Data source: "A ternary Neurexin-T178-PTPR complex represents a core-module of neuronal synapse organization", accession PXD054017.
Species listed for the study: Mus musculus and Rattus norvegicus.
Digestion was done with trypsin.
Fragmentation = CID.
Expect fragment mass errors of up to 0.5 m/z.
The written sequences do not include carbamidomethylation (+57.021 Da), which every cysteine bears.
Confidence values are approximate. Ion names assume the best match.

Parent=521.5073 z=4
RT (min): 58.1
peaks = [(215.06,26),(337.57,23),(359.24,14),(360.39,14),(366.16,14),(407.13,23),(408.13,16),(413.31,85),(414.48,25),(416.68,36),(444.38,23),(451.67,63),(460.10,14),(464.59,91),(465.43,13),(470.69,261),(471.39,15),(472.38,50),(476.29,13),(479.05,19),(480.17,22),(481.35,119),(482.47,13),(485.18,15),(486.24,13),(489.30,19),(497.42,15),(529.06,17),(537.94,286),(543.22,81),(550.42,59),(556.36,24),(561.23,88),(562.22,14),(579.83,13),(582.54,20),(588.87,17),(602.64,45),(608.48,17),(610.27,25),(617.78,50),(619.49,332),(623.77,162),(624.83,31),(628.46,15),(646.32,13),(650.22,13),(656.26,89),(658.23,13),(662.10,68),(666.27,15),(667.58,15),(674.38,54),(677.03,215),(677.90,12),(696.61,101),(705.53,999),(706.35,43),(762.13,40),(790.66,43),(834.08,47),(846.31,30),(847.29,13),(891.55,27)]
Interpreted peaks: {"b2": 215.06, "y10 3+": 413.31, "y12 3+": 470.69, "y8 2+": 481.35, "y9 2+": 537.94, "b6-H2O": 543.22, "b6": 561.23, "b6 iso1": 562.22, "y10 2+": 619.49, "y17 3+": 623.77, "b7-H2O or y18-H2O 3+": 656.26, "b7": 674.38, "y11 2+": 677.03, "y12-H2O 2+": 696.61, "y12 2+": 705.53, "y13 2+": 762.13, "y14 2+": 790.66, "y15 2+": 834.08, "b9": 846.31, "b9 iso1": 847.29, "y16 2+": 891.55}
Match: VDSS(fo)SGLGDYLELHIHQGK
ID confidence: very low
Not ruled out: VDSSS(fo)GLGDYLELHIHQGK (very low); (fo)-VDSSSGLGDYLELHIHQGK (very low); VDS(fo)SSGLGDYLELHIHQGK (very low)
Too few site-determining ions to place the modification firmly.